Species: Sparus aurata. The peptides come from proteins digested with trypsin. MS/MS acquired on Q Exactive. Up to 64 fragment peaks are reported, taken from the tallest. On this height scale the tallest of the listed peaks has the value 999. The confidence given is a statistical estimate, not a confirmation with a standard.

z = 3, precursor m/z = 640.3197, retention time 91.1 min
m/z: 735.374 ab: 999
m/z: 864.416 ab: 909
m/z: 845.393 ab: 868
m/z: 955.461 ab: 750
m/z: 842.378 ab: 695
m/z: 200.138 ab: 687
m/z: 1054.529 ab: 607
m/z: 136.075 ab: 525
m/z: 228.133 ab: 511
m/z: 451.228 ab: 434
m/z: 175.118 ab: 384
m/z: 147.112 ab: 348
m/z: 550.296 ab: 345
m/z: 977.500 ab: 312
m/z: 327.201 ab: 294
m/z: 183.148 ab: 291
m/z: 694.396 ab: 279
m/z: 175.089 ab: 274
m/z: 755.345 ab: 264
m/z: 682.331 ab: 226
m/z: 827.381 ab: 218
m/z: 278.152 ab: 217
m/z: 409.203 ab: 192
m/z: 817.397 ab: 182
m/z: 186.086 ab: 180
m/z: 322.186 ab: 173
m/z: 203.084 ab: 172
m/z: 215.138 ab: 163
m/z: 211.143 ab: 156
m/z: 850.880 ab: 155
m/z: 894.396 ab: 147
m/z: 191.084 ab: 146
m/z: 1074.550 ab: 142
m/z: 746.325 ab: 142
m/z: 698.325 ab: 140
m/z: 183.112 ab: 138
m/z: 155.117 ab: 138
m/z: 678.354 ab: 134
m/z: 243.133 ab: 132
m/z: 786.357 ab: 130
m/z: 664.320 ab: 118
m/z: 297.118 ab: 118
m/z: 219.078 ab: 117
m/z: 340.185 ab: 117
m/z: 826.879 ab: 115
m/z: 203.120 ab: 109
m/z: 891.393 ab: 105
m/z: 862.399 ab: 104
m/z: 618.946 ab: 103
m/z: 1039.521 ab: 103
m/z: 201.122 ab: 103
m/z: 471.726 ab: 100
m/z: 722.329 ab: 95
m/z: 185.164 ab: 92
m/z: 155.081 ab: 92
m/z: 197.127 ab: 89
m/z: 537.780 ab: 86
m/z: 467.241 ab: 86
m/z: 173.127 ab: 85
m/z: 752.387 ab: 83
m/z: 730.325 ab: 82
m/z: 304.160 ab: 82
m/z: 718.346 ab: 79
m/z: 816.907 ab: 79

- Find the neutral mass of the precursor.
  1917.937 Da, which is the difference m/z − 1.00728 multiplied by 3.

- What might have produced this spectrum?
  * VMVHTNYPLEGQVFER	99%

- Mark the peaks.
  175.118 y1+, 304.160 y2+, 451.228 y3+, 550.296 y4+, 678.354 y5+, 735.374 y6+, 864.416 y7+, 977.500 y8+, 1074.550 y9+, 537.780 y9++, 467.241 b4+, 682.331 b6+, 845.393 b7+, 471.726 b8++, 718.346 y6-NH3+, 664.320 b6-H2O+, 827.381 b7-H2O+, 203.120 a2+, 817.397 a7+, 340.185 int(PLE), 136.075 Y immonium

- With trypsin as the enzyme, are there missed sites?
  Count: 0.